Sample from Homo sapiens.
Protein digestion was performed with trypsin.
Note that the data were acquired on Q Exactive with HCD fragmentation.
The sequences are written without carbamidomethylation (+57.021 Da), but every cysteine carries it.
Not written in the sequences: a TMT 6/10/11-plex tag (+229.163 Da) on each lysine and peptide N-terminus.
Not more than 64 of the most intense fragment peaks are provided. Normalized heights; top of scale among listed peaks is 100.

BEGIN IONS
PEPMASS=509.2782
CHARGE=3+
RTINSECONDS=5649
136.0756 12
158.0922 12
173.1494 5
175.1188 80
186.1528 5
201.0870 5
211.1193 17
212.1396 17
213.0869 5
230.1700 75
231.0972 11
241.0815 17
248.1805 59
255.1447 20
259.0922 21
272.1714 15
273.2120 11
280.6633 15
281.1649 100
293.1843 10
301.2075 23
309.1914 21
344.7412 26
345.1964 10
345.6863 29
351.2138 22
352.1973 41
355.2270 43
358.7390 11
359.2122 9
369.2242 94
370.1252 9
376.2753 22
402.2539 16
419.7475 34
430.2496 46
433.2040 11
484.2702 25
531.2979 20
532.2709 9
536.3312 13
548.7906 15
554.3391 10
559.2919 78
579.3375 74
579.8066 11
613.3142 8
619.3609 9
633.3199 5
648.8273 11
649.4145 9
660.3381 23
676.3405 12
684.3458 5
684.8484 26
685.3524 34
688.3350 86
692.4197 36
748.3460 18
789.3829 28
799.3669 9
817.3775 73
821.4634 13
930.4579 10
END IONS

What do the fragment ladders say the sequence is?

Precursor: m/z 509.2782; charge: 3+; neutral mass: 1524.813 Da.

y ladder as read from the C-terminus, with water plus a proton (19.018) as the base:
y1 175.1188: +156.1010 = R
y2 272.1714: +97.0526 = P
y3 369.2242: +97.0528 = P
MH+ - last y ion: 1156.60 = a gap, left open

b series, read from the N-terminus, starting from a proton (1.007):
b1 301.2075: +300.2002 = A with the terminal +229.16
b2 430.2496: +129.0421 = E
b3 559.2919: +129.0423 = E
b4 688.3350: +129.0431 = E
b5 817.3775: +129.0425 = E
b6 930.4579: +113.0804 = L/I

Given the precursor mass, the b ion at 930.4579 and the y ion at 369.2242 break bonds that are 227.15 apart: a gap consistent with A + R, or L/I + N, or Q + V

Together the steps give AEEEEL{227.15}PPR, with each open stretch written as its mass. I and L are not distinguished.

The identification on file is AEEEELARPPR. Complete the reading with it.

AR accounts for the 227.15 gap (calc. 227.138).
Its calculated mass is 1524.810 Da, and the precursor gives 1524.813.

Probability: 99%
Peak assignments: y1-NH3 = 158.0922 | y1 = 175.1188 | tag ion = 230.1700 | int EE-CO = 231.0972 | int EE-H2O = 241.0815 | y2-NH3 = 255.1447 | int EE = 259.0922 | y2 = 272.1714 | a1 = 273.2120 | b1 = 301.2075 | y3-H2O = 351.2138 | y3-NH3 = 352.1973 | y6^2+ = 355.2270 | y3 = 369.2242 | a2 = 402.2539 | y7^2+ = 419.7475 | b2 = 430.2496 | y8^2+ = 484.2702 | a3 = 531.2979 | y9^2+ = 548.7906 | b3 = 559.2919 | y5-NH3 = 579.3375 | y10^2+ = 613.3142 | a4 = 660.3381 | b4 = 688.3350 | y6-NH3 = 692.4197 | a5 = 789.3829 | b5-H2O = 799.3669 | b5 = 817.3775 | y7-NH3 = 821.4634 | b6 = 930.4579